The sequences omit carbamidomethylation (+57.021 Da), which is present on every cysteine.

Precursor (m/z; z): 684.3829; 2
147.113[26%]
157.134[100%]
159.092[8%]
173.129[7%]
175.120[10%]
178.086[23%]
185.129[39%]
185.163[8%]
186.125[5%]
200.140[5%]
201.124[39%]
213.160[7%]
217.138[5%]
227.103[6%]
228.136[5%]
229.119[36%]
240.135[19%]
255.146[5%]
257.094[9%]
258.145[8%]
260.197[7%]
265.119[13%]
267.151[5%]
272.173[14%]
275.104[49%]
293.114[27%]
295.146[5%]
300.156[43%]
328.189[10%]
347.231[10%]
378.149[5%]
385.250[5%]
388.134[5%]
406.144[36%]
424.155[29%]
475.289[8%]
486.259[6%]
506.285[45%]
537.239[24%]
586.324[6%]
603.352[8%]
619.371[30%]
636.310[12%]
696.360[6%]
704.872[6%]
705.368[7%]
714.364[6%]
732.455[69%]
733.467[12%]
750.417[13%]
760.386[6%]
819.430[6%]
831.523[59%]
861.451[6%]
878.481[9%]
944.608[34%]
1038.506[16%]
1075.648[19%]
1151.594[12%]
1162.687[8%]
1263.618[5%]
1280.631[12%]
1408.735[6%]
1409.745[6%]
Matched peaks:
mz,ion
175.12,y1 +R
272.17,y2 +P
506.29,y4 +PH
619.37,y5 +L
732.46,y6 +I
831.52,y7 +V
944.61,y8 +L
1075.65,y9 +M
1162.69,y10 +S
293.11,b2 +[Acetyl]-YS
424.16,b3 +M
537.24,b4 +L
636.31,b5 +V
255.15,y2-NH3
275.10,b2-H2O
406.14,b3-H2O
178.09,a1
265.12,a2
213.16,int. LV
Match: [Acetyl]-YSMLVILPHPR
Posterior probability: 85%
Alternatives: other [15%]
Modified residues: acetylation on the N-terminus
Formula: C64H102N16O15S
Calculated monoisotopic mass: 1366.7431 Da
Precursor error: +5.9 ppm
Intensity explained: 47%
Cleavages seen: 9 of 10
Protein: Serpin-5 (692688, Q6Q2D5)
Taxon: Bombyx mori

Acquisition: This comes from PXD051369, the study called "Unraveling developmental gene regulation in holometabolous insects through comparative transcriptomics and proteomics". Origin (species): Bombyx mori. Cryo-milled whole animals lysed in LDS/DTT, short NuPAGE gel run, in-gel trypsin digestion, C18 StageTips; 50 cm C18 nanoLC, Orbitrap Exploris 480, positive mode, top-20 DDA; MaxQuant LFQ. Experimental condition: material: whole animal; time: pupa, day 3 post-pupation; stage: pupa. enzyme=trypsin. Mass spectrometer Orbitrap Exploris 480, fragmentation HCD.